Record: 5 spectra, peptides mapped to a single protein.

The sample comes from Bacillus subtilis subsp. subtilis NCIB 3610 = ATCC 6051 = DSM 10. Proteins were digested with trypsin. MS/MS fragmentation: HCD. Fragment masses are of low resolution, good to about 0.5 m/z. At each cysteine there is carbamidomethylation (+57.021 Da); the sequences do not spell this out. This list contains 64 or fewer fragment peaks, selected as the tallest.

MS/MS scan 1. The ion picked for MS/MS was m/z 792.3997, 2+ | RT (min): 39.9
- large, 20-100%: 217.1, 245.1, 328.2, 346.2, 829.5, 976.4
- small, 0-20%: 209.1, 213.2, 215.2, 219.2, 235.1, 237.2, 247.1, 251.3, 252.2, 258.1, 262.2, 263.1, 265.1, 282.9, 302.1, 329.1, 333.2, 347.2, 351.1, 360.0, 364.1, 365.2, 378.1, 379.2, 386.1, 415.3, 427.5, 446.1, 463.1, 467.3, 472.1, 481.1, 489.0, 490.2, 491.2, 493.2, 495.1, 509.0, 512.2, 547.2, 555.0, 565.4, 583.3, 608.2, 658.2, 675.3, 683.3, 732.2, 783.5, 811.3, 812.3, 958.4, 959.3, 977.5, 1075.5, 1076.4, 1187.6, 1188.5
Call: MITYVFPGQGSQQK
ID confidence: confident
Peak assignments:
- 217.1: a2
- 245.1: b2
- 258.1: y2-NH3
- 328.2: b3-H2O
- 346.2: b3
- 386.1: y3-NH3
- 472.1: y4-H2O
- 481.1: a4
- 490.2: y4
- 491.2: b4-H2O
- 547.2: y5
- 658.2: y6-NH3
- 675.3: y6
- 732.2: y7
- 811.3: y8-H2O
- 829.5: y8
- 958.4: y9-H2O
- 959.3: y9-NH3
- 976.4: y9
- 977.5: y9+i
- 1075.5: y10

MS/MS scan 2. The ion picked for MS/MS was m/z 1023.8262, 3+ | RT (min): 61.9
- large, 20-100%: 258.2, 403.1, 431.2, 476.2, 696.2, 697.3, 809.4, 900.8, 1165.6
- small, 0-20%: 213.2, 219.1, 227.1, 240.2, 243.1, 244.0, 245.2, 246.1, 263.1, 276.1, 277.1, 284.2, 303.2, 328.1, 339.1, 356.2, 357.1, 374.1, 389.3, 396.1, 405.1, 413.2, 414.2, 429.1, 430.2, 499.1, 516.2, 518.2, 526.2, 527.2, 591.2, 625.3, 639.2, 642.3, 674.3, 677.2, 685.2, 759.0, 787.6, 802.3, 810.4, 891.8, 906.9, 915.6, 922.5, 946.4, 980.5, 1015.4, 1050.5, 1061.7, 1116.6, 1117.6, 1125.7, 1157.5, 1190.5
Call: GMGQGLFEQYQHLTDQADQILGYSIEK
ID confidence: confident
Peak assignments:
- 246.1: b3
- 276.1: y2
- 357.1: b4-NH3
- 374.1: b4
- 389.3: y3
- 403.1: a5
- 431.2: b5
- 476.2: y4
- 516.2: a6
- 526.2: b6-H2O
- 639.2: y5
- 674.3: b7-NH3
- 696.2: y6
- 697.3: y6+i
- 802.3: b8-H2O
- 809.4: y7
- 810.4: y7+i
- 922.5: y8
- 1050.5: y9
- 1061.7: y18²⁺
- 1125.7: y19²⁺
- 1165.6: y10

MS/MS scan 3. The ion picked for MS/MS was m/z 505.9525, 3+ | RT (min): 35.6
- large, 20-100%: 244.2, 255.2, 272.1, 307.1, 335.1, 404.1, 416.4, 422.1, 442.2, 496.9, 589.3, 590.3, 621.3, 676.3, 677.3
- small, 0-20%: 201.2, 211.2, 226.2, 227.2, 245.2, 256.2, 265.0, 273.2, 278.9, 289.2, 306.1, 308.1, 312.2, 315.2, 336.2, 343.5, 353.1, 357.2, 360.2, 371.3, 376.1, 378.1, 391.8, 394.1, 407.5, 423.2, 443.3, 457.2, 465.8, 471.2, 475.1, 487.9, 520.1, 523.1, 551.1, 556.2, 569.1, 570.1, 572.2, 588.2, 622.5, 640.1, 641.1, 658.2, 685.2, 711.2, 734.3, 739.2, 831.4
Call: IKNEAEPLTYIPK
ID confidence: confident
Peak assignments:
- 226.2: y2-H2O
- 244.2: y2
- 357.2: y3
- 391.8: b7²⁺
- 416.4: y7²⁺
- 520.1: y4
- 556.2: b5
- 621.3: y5
- 622.5: y5+i
- 676.3: b12-H2O²⁺
- 685.2: b6
- 734.3: y6
- 831.4: y7

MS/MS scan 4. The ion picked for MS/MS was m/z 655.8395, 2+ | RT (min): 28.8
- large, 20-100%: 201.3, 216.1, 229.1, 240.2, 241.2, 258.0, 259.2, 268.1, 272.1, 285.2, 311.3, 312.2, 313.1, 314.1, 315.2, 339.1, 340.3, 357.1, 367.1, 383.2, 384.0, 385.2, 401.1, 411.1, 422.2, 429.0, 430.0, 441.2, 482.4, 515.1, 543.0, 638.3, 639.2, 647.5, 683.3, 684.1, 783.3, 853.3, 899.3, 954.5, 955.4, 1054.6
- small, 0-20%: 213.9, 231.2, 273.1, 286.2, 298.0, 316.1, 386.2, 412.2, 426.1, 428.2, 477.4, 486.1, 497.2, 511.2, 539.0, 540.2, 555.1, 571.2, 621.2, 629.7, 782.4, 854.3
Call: EQVTAVLEEHR
ID confidence: confident
Peak assignments:
- 258.0: b2
- 312.2: y2
- 339.1: b3-H2O
- 357.1: b3
- 441.2: y3 or b4-NH3
- 511.2: b5-H2O
- 683.3: y5
- 782.4: y6
- 853.3: y7 or b8-NH3
- 954.5: y8

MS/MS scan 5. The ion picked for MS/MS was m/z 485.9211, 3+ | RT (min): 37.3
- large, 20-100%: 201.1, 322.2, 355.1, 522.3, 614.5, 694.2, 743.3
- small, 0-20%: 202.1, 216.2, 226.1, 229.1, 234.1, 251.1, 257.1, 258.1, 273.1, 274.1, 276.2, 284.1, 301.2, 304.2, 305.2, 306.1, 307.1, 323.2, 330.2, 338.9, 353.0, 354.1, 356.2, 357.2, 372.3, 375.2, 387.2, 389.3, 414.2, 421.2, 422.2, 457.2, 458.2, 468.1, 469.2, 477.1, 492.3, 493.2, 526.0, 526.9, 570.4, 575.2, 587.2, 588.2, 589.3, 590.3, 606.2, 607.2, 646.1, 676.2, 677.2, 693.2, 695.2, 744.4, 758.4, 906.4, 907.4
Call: DIALHYPAADIEK
ID confidence: confident
Peak assignments:
- 201.1: a2
- 229.1: b2
- 276.2: y2
- 372.3: y7²⁺ or y3-NH3
- 389.3: y3
- 477.1: b9²⁺
- 522.3: y9²⁺ or a5
- 575.2: y5
- 614.5: y11²⁺
- 743.3: y7
- 744.4: y7+i
- 906.4: y8
- 907.4: y8+i

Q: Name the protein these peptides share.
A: Polyketide biosynthesis protein PksE (pksE, O34787).

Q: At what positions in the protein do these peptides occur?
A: MITYVFPGQGSQQK (1-14), GMGQGLFEQYQHLTDQADQILGYSIEK (15-41), EQVTAVLEEHR (133-143), IKNEAEPLTYIPK (279-291), DIALHYPAADIEK (656-668).

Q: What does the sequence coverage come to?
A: 78 of 767 residues covered (10%).